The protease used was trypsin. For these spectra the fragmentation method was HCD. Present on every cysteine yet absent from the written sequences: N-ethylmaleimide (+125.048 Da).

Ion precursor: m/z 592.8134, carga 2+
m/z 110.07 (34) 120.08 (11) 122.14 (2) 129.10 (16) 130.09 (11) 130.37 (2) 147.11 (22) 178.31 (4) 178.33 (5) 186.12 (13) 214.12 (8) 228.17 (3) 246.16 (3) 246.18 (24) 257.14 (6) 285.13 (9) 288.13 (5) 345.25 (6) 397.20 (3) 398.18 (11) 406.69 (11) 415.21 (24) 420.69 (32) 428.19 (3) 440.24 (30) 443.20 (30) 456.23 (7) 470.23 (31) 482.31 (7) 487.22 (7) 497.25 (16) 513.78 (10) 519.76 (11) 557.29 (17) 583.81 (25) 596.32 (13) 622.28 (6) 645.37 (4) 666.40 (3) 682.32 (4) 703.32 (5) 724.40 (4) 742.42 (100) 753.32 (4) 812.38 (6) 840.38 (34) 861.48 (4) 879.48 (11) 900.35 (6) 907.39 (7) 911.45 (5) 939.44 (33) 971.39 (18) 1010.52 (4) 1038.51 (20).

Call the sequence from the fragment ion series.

With m/z 592.8134 and charge 2+, the precursor has a neutral mass of 1183.612 Da.

y series | from C-terminus | start H2O + H+ (19.018):
y1 147.11: +128.09 = K
y2 246.18: +99.07 = V
y3 345.25: +99.07 = V
y4 482.31: +137.06 = H
y5 645.37: +163.06 = Y
y6 742.42: +97.05 = P
y7 879.48: +137.06 = H
Gap from the last y ion to MH+: 305.14 = a stretch of undetermined residues

b ladder (N-terminus first), start = proton (1.007):
b? 443.20: +442.19 = a stretch of undetermined residues
b? 703.32: +260.12 = a mass that would fit L/I + M(+15.99), or P + Y
b? 840.38: +137.06 = H
b? 939.44: +99.06 = V
b? 1038.51: +99.07 = V
Difference between MH+ less water and the last b ion: 128.10 = K

Partial sequence: [305.14]HPYHVVK.

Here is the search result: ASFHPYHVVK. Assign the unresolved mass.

Gap 305.14 -> ASF (305.138)
Whole peptide: calculated 1183.614 Da, measured 1183.612.

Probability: 99%
Identified fragments:
| m/z | ion |
|---|---|
| 110.07 | Imm-H |
| 120.08 | Imm-F |
| 129.10 | y1-H2O |
| 130.09 | y1-NH3 |
| 147.11 | y1 |
| 246.18 | y2 |
| 257.14 | FH-CO internal |
| 285.13 | FH internal |
| 288.13 | b3-H2O |
| 345.25 | y3 |
| 398.18 | HPY internal |
| 415.21 | a4 |
| 420.69 | b7^2+ |
| 440.24 | y7^2+ |
| 443.20 | b4 |
| 470.23 | b8^2+ |
| 482.31 | y4 |
| 497.25 | PYHV internal |
| 513.78 | y8^2+ |
| 519.76 | b9^2+ |
| 557.29 | y9^2+ |
| 583.81 | precursor-H2O^2+ |
| 596.32 | PYHVV internal |
| 645.37 | y5 |
| 703.32 | b6 |
| 742.42 | y6 |
| 812.38 | a7 |
| 840.38 | b7 |
| 879.48 | y7 |
| 911.45 | a8 |
| 939.44 | b8 |
| 1010.52 | a9 |
| 1038.51 | b9 |